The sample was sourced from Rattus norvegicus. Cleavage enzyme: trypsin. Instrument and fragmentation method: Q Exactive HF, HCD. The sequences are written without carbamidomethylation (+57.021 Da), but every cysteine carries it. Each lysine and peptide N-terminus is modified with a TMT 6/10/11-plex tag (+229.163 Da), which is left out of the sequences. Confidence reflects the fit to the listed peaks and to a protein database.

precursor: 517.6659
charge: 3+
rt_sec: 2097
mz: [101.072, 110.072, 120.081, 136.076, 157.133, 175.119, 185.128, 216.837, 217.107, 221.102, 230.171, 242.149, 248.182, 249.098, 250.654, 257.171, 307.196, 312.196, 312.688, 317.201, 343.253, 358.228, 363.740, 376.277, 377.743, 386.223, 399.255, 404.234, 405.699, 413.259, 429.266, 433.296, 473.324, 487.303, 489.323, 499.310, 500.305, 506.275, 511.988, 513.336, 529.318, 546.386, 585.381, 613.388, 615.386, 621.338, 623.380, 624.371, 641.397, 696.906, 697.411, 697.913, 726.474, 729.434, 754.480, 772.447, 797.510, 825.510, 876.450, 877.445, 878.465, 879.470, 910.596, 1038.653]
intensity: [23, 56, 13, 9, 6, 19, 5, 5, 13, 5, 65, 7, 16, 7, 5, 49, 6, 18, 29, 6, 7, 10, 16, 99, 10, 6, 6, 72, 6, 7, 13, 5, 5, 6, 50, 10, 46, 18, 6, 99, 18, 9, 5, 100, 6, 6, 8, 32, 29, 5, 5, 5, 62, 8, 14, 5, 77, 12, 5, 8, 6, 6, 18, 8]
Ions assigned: 376.277 y1, 513.336 y2, 257.171 y2 2+, 641.397 y3, 754.480 y4, 377.743 y4 2+, 825.510 y5, 413.259 y5 2+, 358.228 b1, 429.266 b2, 500.305 b3, 613.388 b4, 726.474 b5, 797.510 b6, 910.596 b7, 1038.653 b8, 623.380 y3-H2O, 624.371 y3-NH3, 312.688 y3-NH3 2+, 511.988 prec-NH3 3+, 157.133 int. AL-CO, 185.128 int. AL, 242.149 int. LQ, 101.072 immonium Q, 110.072 immonium H, 230.171 cleaved tag
Plausible peptides:
  QAALLALQHK (99%)
Modifications: only the fixed ones
Calculated monoisotopic mass: 1549.9710 Da
Precursor error: +3.1 ppm
Protein: Pericentriolar material 1 (Pcm1, A0A8I5ZUW5)
Location: 402-411
Observed mass: 1549.976 Da
Order not shown by the fragments: none